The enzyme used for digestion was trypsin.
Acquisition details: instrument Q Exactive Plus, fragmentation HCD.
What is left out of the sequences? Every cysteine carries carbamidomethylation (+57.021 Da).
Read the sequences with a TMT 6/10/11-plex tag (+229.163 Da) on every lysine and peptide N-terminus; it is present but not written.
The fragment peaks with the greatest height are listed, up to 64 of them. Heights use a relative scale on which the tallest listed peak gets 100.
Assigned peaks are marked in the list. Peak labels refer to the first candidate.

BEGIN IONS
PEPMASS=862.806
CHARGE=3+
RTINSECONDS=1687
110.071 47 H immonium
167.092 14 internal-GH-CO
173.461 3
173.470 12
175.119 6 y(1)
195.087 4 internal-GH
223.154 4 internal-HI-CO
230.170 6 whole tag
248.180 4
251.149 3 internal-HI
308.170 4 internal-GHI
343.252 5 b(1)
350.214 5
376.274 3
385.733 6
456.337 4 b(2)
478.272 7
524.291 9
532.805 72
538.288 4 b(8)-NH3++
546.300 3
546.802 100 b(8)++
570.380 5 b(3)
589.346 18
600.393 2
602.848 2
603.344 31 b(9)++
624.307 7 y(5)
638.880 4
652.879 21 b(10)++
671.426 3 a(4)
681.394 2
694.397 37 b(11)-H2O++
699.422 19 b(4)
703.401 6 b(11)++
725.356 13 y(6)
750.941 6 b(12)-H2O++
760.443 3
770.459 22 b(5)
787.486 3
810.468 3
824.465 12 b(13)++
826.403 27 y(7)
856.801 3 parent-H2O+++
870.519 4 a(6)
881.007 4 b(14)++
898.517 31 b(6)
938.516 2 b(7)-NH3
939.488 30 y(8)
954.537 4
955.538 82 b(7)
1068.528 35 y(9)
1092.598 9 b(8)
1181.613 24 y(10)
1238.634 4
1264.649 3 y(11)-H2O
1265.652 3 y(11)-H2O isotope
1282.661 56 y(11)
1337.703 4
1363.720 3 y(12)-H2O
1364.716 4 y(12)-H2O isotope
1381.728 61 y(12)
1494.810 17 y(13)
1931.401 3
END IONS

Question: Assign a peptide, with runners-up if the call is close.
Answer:
1. LLNEAQGHIVTLELTTGQTYR (secure, 99%)

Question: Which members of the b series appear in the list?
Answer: b1, b2, b3, b4, b5, b6, b7, b8, b9, b10, b11, b13 and b14.

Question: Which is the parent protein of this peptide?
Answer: Small nuclear ribonucleoprotein Sm D3 (CTHT_0065260, G0SG70, Chaetomium thermophilum), residues 11 to 31.